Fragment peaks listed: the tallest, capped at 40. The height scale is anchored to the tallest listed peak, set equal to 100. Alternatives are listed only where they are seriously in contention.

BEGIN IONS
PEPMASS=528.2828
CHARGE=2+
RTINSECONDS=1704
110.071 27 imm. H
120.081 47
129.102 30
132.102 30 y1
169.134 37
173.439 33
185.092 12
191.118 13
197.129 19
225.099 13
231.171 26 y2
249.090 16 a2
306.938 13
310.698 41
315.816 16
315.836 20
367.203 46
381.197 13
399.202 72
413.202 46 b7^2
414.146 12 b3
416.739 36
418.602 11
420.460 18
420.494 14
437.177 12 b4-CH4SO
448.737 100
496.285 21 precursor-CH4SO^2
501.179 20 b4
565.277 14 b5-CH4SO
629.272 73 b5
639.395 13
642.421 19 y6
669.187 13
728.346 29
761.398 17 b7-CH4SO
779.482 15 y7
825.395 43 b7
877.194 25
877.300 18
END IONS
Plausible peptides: {"M[+15.9949]EHSKPVVL": "secure, 99%"}
PTMs: oxidation on M1
Calculated mass: 1054.5481 Da
Precursor error: +2.8 ppm
Backbone bonds with an ion: 6 of 8
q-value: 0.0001
Order not shown by the fragments: M1-E2, P6-V7

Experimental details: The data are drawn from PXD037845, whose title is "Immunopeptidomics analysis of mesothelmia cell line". Origin (species): Homo sapiens. Take into account that no protease digestion was applied to these peptides. Source instrument: Orbitrap Fusion.